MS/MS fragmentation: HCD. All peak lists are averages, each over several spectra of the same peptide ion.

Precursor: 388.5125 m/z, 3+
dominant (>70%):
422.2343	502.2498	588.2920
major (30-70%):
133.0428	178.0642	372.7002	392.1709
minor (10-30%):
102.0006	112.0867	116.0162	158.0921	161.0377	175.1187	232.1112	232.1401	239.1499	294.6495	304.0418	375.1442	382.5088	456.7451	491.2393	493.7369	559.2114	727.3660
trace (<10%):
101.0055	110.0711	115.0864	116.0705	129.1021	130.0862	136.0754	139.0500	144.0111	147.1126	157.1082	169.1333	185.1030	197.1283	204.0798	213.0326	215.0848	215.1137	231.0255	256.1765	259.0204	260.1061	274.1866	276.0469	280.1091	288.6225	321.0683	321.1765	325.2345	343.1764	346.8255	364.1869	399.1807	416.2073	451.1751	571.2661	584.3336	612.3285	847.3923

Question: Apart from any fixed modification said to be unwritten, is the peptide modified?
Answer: Yes - carbamidomethylation on C1, carbamidomethylation on C2 and carbamidomethylation on C7.

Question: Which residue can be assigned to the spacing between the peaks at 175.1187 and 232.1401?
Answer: gap=57.0214; residue=glycine (G); residue mass=57.0215

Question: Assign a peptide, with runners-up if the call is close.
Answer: C(cam)C(cam)VRPVC(cam)GR (secure, 99%)

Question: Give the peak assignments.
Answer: immonium R-NH3 = 112.0867, a(1) = 133.0428, y(1)-H2O = 157.1082, y(1)-NH3 = 158.0921, int(PV-CO) = 169.1333, y(1) = 175.1187, int(PV) = 197.1283, y(2)-NH3 = 215.1137, int(C(cam)V-CO) = 232.1112, y(2) = 232.1401, int(VR) = 256.1765, int(C(cam)V) = 260.1061, b(4)-NH3++ = 280.1091, b(4)++ = 288.6225, y(5)++ = 294.6495, b(2) = 321.0683, y(6)-NH3++ = 364.1869, y(6)++ = 372.7002, y(3)-NH3 = 375.1442, precursor-H2O+++ = 382.5088, y(3) = 392.1709, int(C(cam)VR) = 416.2073, y(7)++ = 422.2343, y(4) = 491.2393, y(8)-NH3++ = 493.7369, y(8)++ = 502.2498, b(4)-NH3 = 559.2114, y(5)-NH3 = 571.2661, y(5) = 588.2920, y(6)-NH3 = 727.3660

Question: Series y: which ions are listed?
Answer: y1, y2, y3, y4, y5, y6, y7 and y8.

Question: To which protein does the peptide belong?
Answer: Keratin-associated protein 4-5 (KRTAP4-5, Q9BYR2), residues 145 to 153 (not unique: other genes encoding it, 1).

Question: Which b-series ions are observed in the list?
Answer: b2 and b4.

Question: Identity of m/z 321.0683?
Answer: m/z: 321.0683 | Ion: b(2) | Description: the first 2 residues (CC), charge 1+